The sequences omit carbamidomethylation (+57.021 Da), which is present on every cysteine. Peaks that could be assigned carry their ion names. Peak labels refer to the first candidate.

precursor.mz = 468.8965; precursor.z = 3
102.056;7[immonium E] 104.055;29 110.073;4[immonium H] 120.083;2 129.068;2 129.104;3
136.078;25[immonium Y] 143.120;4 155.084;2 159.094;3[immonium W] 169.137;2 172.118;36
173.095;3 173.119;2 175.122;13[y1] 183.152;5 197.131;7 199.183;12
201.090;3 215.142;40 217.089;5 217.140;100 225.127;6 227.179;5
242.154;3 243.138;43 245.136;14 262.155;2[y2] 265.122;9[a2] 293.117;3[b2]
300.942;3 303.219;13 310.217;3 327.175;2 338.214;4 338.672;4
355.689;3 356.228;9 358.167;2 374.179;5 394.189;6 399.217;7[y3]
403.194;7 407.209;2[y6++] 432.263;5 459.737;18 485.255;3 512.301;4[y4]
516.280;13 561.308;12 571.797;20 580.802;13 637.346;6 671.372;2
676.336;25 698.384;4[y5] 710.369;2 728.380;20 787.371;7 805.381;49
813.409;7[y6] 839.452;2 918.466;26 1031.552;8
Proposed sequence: YEEAVDWIHSR
P(correct): 90%
Mods: none | Mass error: +14.7 ppm | Cleavages seen: 7 of 10 | Precursor neutral mass: 1403.668 Da | Order not shown by the fragments: Y1-E2, E3-V5
Probable co-eluting peptide: MIELIEDEEKR (3+), giving b2 at 245.14; y2 at 303.22; b3 at 374.18; y3 at 432.26; y4 at 561.31; y5 at 676.34; y6 at 805.38; y7 at 918.47; y8 at 1031.55

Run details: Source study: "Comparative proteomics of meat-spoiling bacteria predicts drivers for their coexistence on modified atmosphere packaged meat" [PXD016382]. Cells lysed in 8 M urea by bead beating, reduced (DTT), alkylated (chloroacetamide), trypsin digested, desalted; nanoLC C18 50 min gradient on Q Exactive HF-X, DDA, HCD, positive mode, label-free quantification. Experimental condition: material: bacterial cells; medium: meat simulation medium; time: exponential growth phase. The peptides come from proteins digested with trypsin. MS instrument: Q Exactive HF-X | fragmentation: HCD.